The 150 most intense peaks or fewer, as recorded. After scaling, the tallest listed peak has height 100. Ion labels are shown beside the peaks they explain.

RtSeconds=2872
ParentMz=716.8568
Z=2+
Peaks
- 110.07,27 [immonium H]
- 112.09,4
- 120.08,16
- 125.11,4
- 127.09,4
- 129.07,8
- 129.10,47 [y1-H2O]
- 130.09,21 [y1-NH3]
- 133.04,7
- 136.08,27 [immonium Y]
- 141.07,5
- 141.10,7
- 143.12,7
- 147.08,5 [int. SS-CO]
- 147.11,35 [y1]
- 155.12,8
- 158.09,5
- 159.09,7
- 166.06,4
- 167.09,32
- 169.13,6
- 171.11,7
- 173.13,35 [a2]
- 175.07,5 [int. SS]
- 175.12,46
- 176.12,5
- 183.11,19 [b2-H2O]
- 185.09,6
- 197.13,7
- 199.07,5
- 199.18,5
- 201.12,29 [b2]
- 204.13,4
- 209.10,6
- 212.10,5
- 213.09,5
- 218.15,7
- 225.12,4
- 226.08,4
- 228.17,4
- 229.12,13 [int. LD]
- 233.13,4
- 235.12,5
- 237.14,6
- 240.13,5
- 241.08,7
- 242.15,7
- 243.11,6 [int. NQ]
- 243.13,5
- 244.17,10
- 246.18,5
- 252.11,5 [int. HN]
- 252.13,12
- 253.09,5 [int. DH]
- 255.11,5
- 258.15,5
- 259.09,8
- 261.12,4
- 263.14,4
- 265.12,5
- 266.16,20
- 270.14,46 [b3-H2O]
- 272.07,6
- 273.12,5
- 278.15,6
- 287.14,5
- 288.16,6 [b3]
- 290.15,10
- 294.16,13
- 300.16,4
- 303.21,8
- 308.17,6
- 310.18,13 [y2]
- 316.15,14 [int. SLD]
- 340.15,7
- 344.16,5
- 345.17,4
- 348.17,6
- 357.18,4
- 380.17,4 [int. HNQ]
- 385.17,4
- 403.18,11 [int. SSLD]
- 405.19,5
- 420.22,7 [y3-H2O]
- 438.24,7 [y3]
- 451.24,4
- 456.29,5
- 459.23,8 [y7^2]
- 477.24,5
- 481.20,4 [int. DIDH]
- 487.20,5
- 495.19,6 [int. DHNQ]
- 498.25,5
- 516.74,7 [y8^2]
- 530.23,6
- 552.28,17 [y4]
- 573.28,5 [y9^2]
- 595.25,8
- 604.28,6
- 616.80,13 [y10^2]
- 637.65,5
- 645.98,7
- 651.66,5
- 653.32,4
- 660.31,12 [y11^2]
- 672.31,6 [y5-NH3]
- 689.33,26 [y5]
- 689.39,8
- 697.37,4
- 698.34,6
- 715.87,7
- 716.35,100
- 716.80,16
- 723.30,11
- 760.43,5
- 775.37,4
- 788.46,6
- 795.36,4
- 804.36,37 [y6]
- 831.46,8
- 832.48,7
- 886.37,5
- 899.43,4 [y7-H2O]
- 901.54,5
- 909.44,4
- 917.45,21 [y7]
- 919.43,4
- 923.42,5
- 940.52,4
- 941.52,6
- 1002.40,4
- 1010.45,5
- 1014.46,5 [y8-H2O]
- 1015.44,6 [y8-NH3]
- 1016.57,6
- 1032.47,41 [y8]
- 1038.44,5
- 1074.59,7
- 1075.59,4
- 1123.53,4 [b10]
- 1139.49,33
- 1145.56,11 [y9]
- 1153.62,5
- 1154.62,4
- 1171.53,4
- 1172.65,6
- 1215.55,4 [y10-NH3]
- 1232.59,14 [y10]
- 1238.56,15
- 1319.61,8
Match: LSSLDIDHNQYK
Confidence: 99%
Also possible: n/a
Modified residues: none; Theoretical neutral mass: 1431.6994 Da; Backbone bonds with an ion: 11 of 11; Observed mass: 1431.699 Da; Residues whose order the peaks leave open: none

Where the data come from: In terms of species, the sample is from Homo sapiens. The peptide ions were fragmented by HCD.